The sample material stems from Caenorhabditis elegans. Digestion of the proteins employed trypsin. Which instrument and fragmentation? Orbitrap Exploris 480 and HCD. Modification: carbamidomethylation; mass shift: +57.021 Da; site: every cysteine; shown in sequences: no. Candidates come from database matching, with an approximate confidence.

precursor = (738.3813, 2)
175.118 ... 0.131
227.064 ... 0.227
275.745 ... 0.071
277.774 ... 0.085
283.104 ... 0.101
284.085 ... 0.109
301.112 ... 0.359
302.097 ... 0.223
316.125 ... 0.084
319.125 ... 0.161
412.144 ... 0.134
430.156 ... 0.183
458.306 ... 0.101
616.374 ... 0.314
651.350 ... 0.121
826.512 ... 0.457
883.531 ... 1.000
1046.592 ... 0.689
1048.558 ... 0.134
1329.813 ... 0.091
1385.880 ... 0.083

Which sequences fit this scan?
[Acetyl]-SDGQYGPISAGIIR (99%)

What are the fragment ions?
883.53  y9
1046.59  y10
826.51  y8
301.11  int. DGQ
616.37  y6
227.06  b2-H2O
302.10  b3
430.16  b4
412.14  b4-H2O
175.12  y1
284.09  b3-H2O
458.31  y4

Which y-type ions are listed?
y1, y4, y6, y8, y9 and y10.

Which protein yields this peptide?
Protein VAC14 homolog (vacl-14, Q21225), residues 2 to 15.